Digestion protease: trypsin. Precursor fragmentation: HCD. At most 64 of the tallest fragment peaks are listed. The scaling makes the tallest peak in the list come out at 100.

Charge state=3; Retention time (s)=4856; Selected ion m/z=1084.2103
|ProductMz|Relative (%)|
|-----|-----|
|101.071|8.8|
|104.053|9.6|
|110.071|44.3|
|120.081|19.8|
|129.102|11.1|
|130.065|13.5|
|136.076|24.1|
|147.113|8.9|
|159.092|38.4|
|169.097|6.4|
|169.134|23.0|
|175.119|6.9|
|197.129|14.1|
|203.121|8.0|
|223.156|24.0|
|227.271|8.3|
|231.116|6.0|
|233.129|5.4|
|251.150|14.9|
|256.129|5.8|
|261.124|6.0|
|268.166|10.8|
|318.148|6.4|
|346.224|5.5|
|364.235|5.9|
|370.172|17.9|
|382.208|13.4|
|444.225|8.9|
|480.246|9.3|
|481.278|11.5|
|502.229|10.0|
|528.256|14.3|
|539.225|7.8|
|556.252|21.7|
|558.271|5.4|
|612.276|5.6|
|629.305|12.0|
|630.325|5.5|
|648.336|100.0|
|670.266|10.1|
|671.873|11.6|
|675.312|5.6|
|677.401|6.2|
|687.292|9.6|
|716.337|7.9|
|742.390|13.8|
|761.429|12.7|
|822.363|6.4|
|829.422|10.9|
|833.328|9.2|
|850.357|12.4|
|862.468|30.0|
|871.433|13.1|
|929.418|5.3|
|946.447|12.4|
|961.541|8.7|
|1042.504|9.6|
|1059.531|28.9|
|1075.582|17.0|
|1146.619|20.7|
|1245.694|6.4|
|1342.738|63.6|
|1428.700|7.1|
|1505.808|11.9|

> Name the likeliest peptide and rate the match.
1) MVSPAFQNAIPTGNWMYPVANVTLPAGFEK (confidence 99%)

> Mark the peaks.
y6: 648.336
y13: 1342.738
imm. W: 159.092
y8: 862.468
b10: 1059.531
imm. Y: 136.076
int(PV-CO): 169.134
int(PTGNW): 556.252
y11: 1146.619
imm. F: 120.081
int(PTGN): 370.172
y10: 1075.582
int(PV): 197.129
int(PVAN): 382.208
b9: 946.447
int(PAFQNA): 629.305
y14: 1505.808
y13++: 671.873
int(PVANV): 481.278
y1-H2O: 129.102
int(PVA): 268.166
int(PAGFE): 502.229
int(PTGNWM): 687.292
b10-NH3: 1042.504
imm. M: 104.053
y4: 480.246
y1: 147.113
int(PAFQ): 444.225
imm. Q: 101.071
y9: 961.541
a2: 203.121
b14: 1428.700
b3: 318.148
int(PA): 169.097
y12: 1245.694
b2: 231.116
int(YP): 261.124
int(SPA): 256.129
y6-H2O: 630.325
int(YP-CO): 233.129
int(PAFQN): 558.271
b9-NH3: 929.418

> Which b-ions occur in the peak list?
b2, b3, b9, b10 and b14.

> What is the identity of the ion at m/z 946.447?
The ion observed at m/z 946.447 is b9. It represents the first 9 residues (MVSPAFQNA), charge 1+.

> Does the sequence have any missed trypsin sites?
There are none.

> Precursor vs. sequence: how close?
Error +3.1 ppm vs. calculated m/z 1084.2070.